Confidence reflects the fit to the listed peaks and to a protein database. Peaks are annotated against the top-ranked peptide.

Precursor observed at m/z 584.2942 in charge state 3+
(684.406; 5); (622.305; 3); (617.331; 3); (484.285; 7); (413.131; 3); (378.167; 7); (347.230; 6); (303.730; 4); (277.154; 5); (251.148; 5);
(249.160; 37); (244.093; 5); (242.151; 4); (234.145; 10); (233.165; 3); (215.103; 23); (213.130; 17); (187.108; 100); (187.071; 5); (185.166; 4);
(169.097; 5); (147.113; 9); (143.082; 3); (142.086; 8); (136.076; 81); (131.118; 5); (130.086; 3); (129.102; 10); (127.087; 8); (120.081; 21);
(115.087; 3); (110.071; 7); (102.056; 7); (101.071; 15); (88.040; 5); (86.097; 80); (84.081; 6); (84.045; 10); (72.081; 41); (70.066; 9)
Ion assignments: 147.113 y1 +K | 234.145 y2 +S | 347.230 y3 +L | 484.285 y4 +H | 684.406 y6 +SL | 215.103 b2 +DV | 378.167 b3 +Y | 129.102 y1-H2O | 130.086 y1-NH3 | 622.305 y11-NH3++ | 88.040 a1 | 187.108 a2 | 187.071 internal GE | 242.151 internal IQ | 244.093 internal QD | 249.160 internal YI-CO | 277.154 internal YI | 72.081 imm V | 84.045 imm E-H2O | 84.081 imm K-NH3 | 86.097 imm L/I | 101.071 imm Q | 102.056 imm E | 110.071 imm H | 120.081 imm F | 136.076 imm Y
Candidate: DVYIQDGEFSLHLSK
Assignment confidence: 99%
Elemental formula: C79H119N19O26
Explained intensity: 87%
Bond coverage: 7 of 14
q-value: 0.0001
Source protein: Biotin carboxyl carrier protein of acetyl-CoA carboxylase (R53137_KAKDMLNK_00837, A0ABN9YSE8)
Residues: 22-36
Organism: Fructobacillus tropaeoli
Measured neutral mass: 1749.861 Da
Residues whose order the peaks leave open: D1-V2, I4-F9, S10-L11

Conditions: Origin (species): Fructobacillus tropaeoli. Experimental condition: strain: CRL 2034; material: cell-free extract; medium: MRSf; time: 24 h growth; extract: size-exclusion chromatography selenium peak fraction, trypsin digest. The protease here was trypsin. The measurements used Q Exactive HF as the mass spectrometer and HCD for fragmentation.